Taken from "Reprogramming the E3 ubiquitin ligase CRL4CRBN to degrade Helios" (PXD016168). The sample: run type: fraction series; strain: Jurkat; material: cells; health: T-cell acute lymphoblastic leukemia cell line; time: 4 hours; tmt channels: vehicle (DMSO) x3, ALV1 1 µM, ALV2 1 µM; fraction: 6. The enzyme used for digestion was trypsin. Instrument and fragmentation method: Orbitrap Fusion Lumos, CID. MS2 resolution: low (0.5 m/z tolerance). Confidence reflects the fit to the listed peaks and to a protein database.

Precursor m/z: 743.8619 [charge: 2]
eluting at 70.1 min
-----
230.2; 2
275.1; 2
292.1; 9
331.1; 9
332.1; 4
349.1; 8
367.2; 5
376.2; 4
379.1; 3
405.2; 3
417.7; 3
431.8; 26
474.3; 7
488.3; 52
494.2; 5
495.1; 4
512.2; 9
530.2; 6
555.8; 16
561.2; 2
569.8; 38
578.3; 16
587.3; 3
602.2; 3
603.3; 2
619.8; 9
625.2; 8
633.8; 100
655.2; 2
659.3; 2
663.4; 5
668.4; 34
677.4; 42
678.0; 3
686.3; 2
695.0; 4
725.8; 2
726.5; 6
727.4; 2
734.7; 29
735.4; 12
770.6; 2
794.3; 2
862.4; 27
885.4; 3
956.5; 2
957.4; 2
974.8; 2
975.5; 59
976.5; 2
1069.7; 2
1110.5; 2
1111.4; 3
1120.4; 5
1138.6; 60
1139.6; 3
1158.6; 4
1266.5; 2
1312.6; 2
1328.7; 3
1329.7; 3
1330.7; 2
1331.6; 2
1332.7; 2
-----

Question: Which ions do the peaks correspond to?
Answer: 331.1 (y3-H2O) | 349.1 (y3) | 367.2 (b1) | 431.8 (b5^2) | 488.3 (b6^2) | 494.2 (y4-H2O) | 512.2 (y4) | 530.2 (b2) | 569.8 (b7^2) | 587.3 (b3) | 625.2 (y5) | 633.8 (b8^2) | 668.4 (b9-H2O^2) | 677.4 (b9^2) | 734.7 (precursor-H2O^2) | 862.4 (b5) | 975.5 (b6) | 976.5 (b6 13C) | 1138.6 (b7) | 1139.6 (b7 13C) | 1266.5 (b8)

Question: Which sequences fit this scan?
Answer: [TMT6plex]-HYGFQLYQSD (almost certain)

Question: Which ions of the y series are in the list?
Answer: y3, y4 and y5.

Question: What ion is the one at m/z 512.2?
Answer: The ion y4 gives the peak at m/z 512.2; it corresponds to the last 4 residues (YQSD), charge 1+.

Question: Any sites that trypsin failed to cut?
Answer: No.

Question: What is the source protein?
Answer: Proteasome subunit alpha type-4 (PSMA4, P25789), residues 142 to 151.